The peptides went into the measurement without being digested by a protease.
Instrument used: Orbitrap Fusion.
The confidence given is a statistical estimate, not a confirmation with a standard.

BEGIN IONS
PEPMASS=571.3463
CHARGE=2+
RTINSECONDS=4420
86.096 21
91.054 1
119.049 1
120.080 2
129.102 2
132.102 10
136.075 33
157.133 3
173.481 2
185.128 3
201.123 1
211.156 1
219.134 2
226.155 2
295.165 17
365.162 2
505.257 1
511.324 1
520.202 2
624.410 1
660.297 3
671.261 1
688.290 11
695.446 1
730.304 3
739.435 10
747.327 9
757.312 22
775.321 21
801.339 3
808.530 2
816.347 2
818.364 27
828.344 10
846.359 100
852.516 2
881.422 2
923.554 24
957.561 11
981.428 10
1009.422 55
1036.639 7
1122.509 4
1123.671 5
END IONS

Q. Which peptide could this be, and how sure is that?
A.
1. ALPKATILDLS: 0.98

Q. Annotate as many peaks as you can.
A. 219.13 is y2, 957.56 is y9, 185.13 is b2, 695.45 is b7, 808.53 is b8, 923.55 is b9, 1036.64 is b10, 201.12 is y2-H2O, 157.13 is a2, 86.10 is imm L/I

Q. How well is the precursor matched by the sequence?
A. Against the calculated m/z of 571.3450, the error is +2.3 ppm.

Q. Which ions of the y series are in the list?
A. y2 and y9.

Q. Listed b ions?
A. b2, b7, b8, b9 and b10.